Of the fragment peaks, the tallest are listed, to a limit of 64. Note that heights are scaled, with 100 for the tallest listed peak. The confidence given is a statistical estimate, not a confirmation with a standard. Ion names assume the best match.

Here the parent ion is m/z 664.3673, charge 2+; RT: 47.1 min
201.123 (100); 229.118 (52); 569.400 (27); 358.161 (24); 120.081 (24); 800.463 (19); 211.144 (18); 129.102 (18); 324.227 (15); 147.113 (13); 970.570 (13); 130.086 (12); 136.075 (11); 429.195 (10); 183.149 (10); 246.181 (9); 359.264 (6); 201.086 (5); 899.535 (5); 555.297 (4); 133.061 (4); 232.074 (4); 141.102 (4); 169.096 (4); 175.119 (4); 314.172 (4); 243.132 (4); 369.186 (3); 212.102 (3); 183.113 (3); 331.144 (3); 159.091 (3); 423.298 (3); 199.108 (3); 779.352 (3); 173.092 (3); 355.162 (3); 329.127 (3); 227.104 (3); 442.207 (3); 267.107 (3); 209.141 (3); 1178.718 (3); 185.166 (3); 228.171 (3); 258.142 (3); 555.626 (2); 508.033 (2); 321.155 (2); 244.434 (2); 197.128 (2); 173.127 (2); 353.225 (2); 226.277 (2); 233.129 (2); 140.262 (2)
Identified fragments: 147.113 = y1, 246.181 = y2, 359.264 = y3, 569.400 = y5, 800.463 = y7, 899.535 = y8, 970.570 = y9, 229.118 = b2, 358.161 = b3, 429.195 = b4, 129.102 = y1-H2O, 130.086 = y1-NH3, 228.171 = y2-H2O, 201.123 = a2, 173.092 = int(EA-CO), 183.149 = int(PI-CO), 201.086 = int(EA), 211.144 = int(PI), 232.074 = int(CQ), 243.132 = int(LE), 314.172 = int(LEA), 324.227 = int(PII), 329.127 = int(CQP), 331.144 = int(VCQ), 423.298 = int(PIIV), 442.207 = int(CQPI)
Candidates, best first:
1. DLEAVCQPIIVK 0.99
Elemental formula: C59H102N14O18S
Mass error: -1.3 ppm
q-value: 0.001
Precursor neutral mass: 1326.720 Da
Residues whose order the peaks leave open: D1-L2, C6-Q7, P8-I9

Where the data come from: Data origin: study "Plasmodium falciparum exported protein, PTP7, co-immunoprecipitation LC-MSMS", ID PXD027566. The sample derives from Plasmodium falciparum 3D7. Conditions of this sample: material: infected red blood cells, mid-trophozoite stage; genotype: PTP7-GFP endogenous tag; treatment: GFP-Trap pull-down of PTP7-GFP; time: mid-trophozoite stage; medium: RPMI 1640 with human serum and AlbuMAX II, human red blood cells; extract: co-immunoprecipitation eluate (GFP-Trap). Proteolytic enzyme: trypsin. Spectra were acquired on Q Exactive HF.